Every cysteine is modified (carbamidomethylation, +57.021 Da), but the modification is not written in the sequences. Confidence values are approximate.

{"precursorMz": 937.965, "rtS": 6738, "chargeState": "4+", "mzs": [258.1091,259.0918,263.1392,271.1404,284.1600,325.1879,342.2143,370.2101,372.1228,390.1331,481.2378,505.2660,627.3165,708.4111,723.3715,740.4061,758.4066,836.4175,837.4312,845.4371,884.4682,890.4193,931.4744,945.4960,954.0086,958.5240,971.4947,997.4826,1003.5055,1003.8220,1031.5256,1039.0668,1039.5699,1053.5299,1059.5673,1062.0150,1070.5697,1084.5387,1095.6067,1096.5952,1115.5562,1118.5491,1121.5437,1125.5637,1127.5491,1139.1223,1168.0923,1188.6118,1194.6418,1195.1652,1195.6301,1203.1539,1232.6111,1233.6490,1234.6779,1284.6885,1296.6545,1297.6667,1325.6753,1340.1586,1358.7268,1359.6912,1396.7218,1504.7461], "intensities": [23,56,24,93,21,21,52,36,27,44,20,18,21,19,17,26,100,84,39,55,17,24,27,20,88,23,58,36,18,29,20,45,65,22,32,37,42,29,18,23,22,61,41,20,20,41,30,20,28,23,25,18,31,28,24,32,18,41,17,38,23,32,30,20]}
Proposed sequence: EEMITTAEEFYQSLGIPYHIVNIVSGSLNHAASK - 90%
Elemental formula: C167H258N42O54S; Calculated monoisotopic mass: 3747.8454 Da; Matched intensity: 35%; Bonds covered: 14 of 33; Protein match: Serine--tRNA ligase, cytoplasmic (SARS1, P49591); Organism: Homo sapiens; Measured neutral mass: 3747.831 Da; Residues whose order the peaks leave open: I4-F10, G15-I16, P17-V21, N22-I23, G26-S27, N29-K34
Annotated peaks:
mz,ion
259.0918,b2+
372.1228,b3-H2O+
390.1331,b3+
627.3165,y6+
723.3715,y7-NH3+
740.4061,y7+
884.4682,y9+
945.4960,y18-NH3++
954.0086,y18++
971.4947,y10+
1039.0668,y20++
1039.5699,y20++ isotope
1053.5299,y11-NH3+
1070.5697,y11+
1095.6067,y21++
1139.1223,y22++
1194.6418,y23-NH3++
1203.1539,y23++
1284.6885,y24++
1297.6667,y13+
1340.1586,b23++

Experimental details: Material from Homo sapiens was analysed. Conditions of this sample: material: lung tissue; clinical group: lung adenocarcinoma tumor; method: nanoLC-MS/MS, Q Exactive Plus, data-dependent, label-free. For these spectra the fragmentation method was HCD.